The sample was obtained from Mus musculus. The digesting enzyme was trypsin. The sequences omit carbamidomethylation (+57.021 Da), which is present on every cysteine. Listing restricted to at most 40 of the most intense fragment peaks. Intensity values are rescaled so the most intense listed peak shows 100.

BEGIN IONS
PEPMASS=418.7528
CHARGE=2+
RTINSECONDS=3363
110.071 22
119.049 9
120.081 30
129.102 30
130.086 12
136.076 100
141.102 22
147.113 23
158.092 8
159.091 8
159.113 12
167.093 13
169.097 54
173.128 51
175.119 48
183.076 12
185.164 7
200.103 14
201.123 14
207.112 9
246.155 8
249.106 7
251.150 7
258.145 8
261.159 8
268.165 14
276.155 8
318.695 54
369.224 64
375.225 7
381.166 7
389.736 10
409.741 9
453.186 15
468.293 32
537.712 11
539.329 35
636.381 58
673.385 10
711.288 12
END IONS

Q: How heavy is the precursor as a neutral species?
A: In daltons, 835.491, from (m/z − 1.00728) × 2.

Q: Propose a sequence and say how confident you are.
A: SLPAVPPR
Conf.: firm, 99%

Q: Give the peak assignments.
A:
y1 +R	175.119
y3 +PP	369.224
y4 +V	468.293
y5 +A	539.329
y6 +P	636.381
y6++	318.695
b2 +SL	201.123
y1-NH3	158.092
a2	173.128
internal PA-CO	141.102
internal PA	169.097
internal PAV	268.165

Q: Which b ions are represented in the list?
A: b2.

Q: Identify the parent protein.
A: Plasmalemma vesicle-associated protein (Plvap, Q91VC4), residues 391 to 398.

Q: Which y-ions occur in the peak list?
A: y1, y3, y4, y5 and y6.